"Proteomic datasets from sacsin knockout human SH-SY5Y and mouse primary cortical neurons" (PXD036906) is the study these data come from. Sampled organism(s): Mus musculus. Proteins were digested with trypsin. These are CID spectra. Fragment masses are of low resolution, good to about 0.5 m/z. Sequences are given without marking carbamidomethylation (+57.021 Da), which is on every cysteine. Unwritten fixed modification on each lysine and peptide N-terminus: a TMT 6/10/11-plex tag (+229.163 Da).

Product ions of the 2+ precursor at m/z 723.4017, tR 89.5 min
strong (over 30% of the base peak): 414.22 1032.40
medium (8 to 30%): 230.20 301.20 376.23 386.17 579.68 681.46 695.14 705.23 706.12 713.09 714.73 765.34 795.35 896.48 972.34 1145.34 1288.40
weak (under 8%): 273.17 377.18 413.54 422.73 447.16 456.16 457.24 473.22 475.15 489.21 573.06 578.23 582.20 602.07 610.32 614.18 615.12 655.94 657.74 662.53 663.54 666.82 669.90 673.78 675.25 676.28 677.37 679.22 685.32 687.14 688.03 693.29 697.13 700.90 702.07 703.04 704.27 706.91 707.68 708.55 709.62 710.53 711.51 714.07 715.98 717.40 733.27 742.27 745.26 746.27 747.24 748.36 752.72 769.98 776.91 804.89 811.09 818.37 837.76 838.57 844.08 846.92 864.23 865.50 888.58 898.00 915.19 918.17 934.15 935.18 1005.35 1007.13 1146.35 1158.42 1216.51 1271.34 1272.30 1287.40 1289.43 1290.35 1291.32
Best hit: ALPAMMQWIR
Chance of being right: 0.99
Also possible: none
Calculated monoisotopic mass: 1444.7886 Da
Precursor error: +0.2 ppm
Intensity explained: 39%
Bonds covered: 7 of 9
Order not fixed by the main ion series: P3-A4, I9-R10
Peak annotations:
m/z 273.17: a1
m/z 301.20: b1
m/z 386.17: a2
m/z 414.22: b2
m/z 456.16: y3-H2O
m/z 582.20: b4
m/z 602.07: y4
m/z 695.14: b5-H2O
m/z 713.09: b5
m/z 714.07: b5 13C
m/z 733.27: y5
m/z 864.23: y6
m/z 972.34: b7
m/z 1032.40: y8
m/z 1145.34: y9
m/z 1146.35: y9 13C
m/z 1158.42: b8